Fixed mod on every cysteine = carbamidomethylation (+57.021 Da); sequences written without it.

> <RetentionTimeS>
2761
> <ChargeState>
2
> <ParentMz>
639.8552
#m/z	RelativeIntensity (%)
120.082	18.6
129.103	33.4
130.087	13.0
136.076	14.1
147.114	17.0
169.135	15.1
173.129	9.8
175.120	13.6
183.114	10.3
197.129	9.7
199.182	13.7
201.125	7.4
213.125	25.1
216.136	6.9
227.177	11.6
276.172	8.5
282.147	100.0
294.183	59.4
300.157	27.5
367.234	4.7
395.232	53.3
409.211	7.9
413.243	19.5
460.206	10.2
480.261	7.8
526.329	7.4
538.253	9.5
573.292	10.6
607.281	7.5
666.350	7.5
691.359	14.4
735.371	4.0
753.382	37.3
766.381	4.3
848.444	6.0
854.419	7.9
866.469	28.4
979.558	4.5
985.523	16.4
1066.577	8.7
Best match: [Acetyl]-GLSLISKEDFK
Est. probability: 99%
Competing matches: n/a
Monoisotopic mass: 1277.6867 Da; Bonds covered: 9 of 10; From protein: Zinc transporter ZIP12 (SLC39A12, Q504Y0); Taxon: Homo sapiens; Observed mass: 1277.696 Da; Residues the ladder does not order: G1-L2
Matched peaks: 120.082 -> imm(F), 129.103 -> y1-H2O, 130.087 -> y1-NH3, 147.114 -> y1, 173.129 -> internal-LS-CO, 183.114 -> internal-LS-H2O, 199.182 -> internal-LI-CO, 201.125 -> internal-LS, 213.125 -> b2, 216.136 -> internal-SK, 227.177 -> internal-LI, 276.172 -> y2-H2O, 282.147 -> b3-H2O, 294.183 -> y2, 300.157 -> b3, 395.232 -> b4-H2O, 409.211 -> y3, 413.243 -> b4, 460.206 -> internal-SKED, 526.329 -> b5, 538.253 -> y4, 666.350 -> y5, 735.371 -> y6-H2O, 753.382 -> y6, 866.469 -> y7, 979.558 -> y8, 985.523 -> b9, 1066.577 -> y9

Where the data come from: The sample was prepared from Homo sapiens. Protease used: trypsin. Which fragmentation method? HCD.